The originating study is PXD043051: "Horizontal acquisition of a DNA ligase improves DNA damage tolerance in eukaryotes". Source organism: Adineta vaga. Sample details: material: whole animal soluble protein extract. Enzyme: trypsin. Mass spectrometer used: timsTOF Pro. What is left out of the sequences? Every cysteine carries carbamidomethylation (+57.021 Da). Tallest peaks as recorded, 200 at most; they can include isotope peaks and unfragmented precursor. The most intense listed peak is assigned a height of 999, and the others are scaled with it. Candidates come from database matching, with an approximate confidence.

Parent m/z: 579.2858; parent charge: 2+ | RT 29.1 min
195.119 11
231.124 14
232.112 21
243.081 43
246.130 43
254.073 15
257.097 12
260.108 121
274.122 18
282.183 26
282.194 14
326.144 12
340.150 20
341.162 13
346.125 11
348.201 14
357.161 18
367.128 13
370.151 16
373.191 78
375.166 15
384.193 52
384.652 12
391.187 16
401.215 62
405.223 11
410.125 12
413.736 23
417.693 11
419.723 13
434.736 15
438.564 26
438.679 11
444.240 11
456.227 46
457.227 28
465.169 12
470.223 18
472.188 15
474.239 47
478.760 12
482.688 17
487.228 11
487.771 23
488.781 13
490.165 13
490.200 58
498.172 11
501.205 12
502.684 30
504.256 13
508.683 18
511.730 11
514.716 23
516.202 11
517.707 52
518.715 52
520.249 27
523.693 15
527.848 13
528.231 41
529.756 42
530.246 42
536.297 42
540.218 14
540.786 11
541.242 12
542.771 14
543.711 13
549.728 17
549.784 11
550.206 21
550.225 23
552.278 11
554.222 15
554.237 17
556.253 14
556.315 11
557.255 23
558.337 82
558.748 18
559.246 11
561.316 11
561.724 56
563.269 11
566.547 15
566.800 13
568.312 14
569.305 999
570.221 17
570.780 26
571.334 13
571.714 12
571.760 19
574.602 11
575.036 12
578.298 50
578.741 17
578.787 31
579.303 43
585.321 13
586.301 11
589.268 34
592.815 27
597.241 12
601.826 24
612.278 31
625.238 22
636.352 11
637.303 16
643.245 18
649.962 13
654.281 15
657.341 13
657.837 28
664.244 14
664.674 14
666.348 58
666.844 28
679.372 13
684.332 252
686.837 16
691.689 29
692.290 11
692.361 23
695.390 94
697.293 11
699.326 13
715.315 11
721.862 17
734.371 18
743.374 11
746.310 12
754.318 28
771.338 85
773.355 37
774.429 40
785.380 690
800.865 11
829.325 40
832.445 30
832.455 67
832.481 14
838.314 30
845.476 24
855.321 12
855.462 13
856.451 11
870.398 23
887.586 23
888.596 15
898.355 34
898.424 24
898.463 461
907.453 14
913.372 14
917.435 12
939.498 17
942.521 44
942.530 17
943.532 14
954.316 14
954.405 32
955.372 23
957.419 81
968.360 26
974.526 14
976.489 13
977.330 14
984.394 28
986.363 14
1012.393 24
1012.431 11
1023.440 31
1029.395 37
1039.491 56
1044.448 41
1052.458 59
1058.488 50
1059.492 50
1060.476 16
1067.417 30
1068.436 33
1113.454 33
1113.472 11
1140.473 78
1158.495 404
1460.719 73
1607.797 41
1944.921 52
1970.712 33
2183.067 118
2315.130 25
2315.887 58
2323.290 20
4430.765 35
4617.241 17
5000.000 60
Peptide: VCITDPAPER
Certainty: confident
Runners-up: none
Formula: C48H80N14O17S | Monoisotopic mass: 1156.5547 Da | Mass error: +2.1 ppm | Matched intensity: 40% | Measured neutral mass: 1156.557 Da
Assignments: 401.215 y3 | 569.305 y5 | 684.332 y6 | 785.380 y7 | 898.463 y8 | 1058.488 y9 | 529.756 y9²⁺ | 260.108 b2 | 373.191 b3 | 474.239 b4 | 589.268 b5 | 552.278 y5-NH3 | 456.227 b4-H2O | 232.112 a2 | 246.130 internal-CI-CO | 274.122 internal-CI | 490.200 internal-CITD | 457.227 b4-H2O 13C | 1059.492 y9 13C